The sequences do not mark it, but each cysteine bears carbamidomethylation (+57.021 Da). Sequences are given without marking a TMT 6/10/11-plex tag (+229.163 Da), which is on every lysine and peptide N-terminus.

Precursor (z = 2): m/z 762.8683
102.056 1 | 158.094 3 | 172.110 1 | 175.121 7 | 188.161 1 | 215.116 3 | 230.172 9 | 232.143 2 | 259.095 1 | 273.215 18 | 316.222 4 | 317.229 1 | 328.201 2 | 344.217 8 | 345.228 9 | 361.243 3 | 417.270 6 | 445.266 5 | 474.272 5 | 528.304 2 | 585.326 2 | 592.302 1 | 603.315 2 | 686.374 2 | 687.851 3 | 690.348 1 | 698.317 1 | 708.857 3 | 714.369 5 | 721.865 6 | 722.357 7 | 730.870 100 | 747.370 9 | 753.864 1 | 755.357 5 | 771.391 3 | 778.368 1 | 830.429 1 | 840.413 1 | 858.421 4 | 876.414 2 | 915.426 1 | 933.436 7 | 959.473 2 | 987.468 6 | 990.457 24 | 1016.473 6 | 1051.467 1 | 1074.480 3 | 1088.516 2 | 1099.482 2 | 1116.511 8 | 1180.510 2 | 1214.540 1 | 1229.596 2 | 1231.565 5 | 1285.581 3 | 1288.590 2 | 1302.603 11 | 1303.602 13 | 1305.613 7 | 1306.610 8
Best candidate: NTM[+15.9949]GEGSEELGR - confident
Modified residues: oxidation on M3 | Molecular formula: C57[13C]4H102N17[15N]O25S | Precursor error: +8.6 ppm | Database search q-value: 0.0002 | Protein: SirA family protein (Dhaf_4588, B8FWU1) | Residues: 96-107 | Observed mass: 1523.722 Da | Residues the ladder does not order: none
Fragment assignments: 102.06 [immonium E]; 158.09 [y1-NH3]; 175.12 [y1]; 215.12 [y2-NH3]; 230.17 [intact tag]; 232.14 [y2]; 316.22 [a1]; 328.20 [y3-NH3]; 344.22 [b1]; 345.23 [y3]; 417.27 [a2]; 445.27 [b2]; 474.27 [y4]; 528.30 [b3-CH4SO]; 585.33 [b4-CH4SO]; 592.30 [b3]; 603.32 [y5]; 690.35 [y6]; 714.37 [b5-CH4SO]; 730.87 [p-CH4SO^2+]; 747.37 [y7]; 753.86 [p-H2O^2+]; 771.39 [b6-CH4SO]; 778.37 [b5]; 858.42 [b7-CH4SO]; 876.41 [y8]; 915.43 [y9-H2O]; 933.44 [y9]; 987.47 [b8-CH4SO]; 1016.47 [y10-CH4SO]; 1051.47 [b8]; 1116.51 [b9-CH4SO]; 1180.51 [b9]; 1229.60 [b10-CH4SO]

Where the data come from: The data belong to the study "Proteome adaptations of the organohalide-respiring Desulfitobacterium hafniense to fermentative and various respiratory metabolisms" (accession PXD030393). The sample is from Desulfitobacterium hafniense DCB-2. Experimental condition: strain: DCB-2; material: cells; extract: OFF-Gel peptide fraction; fraction: 01. Protein cleavage by trypsin. Spectra from Orbitrap Fusion Lumos, fragmentation method HCD.